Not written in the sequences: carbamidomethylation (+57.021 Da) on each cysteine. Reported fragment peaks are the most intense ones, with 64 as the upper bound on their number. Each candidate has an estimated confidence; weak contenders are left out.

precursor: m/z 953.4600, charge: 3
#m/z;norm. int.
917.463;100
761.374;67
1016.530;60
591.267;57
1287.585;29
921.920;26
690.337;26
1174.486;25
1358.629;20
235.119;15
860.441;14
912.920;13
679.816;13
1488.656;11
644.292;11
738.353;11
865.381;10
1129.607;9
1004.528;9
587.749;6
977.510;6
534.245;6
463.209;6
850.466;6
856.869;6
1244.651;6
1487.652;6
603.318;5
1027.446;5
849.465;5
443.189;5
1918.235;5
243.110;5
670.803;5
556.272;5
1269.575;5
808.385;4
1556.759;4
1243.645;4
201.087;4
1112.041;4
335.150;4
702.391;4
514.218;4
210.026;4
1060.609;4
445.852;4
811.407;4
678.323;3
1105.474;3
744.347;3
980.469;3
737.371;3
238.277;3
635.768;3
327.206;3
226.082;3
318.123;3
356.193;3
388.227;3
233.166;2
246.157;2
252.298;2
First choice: HPDQFIECFIAEQNLVGVAVGAQCR (confidence 99%)
PTMs: only the fixed ones | Theoretical neutral mass: 2857.3640 Da | Precursor mass error: -2.0 ppm | Cleavages seen: 18 of 24 | Protein: transketolase (tkt-1, O17759) | Protein positions: 353-377 | Measured neutral mass: 2857.358 Da | Order taken from the database: H1-P2, D3-I6, E7-C8, C24-R25
What each peak is: 201.087 int(AE), 235.119 b2, 243.110 int(QN), 318.123 y2-NH3, 327.206 int(NLV), 335.150 y2, 356.193 int(QNL), 443.189 int(AEQN), 463.209 y3, 514.218 b8++, 534.245 y4, 587.749 b9++, 591.267 y5, 644.292 b10++, 670.803 b11-H2O++, 679.816 b11++, 690.337 y6, 738.353 b6, 744.347 b12++, 761.374 y7, 856.869 b14-NH3++, 860.441 y8, 865.381 b14++, 912.920 b15-H2O++, 917.463 y9, 921.920 b15++, 1016.530 y10, 1027.446 b8, 1129.607 y11, 1174.486 b9, 1243.645 y12, 1244.651 y12 M+1, 1269.575 b10-H2O, 1287.585 b10, 1358.629 b11, 1487.652 b12

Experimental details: The analysed material came from Caenorhabditis elegans. Experimental condition: material: whole worms; extract: tryptic digest of worm lysate. Proteolysis: trypsin. Data acquired on Q Exactive.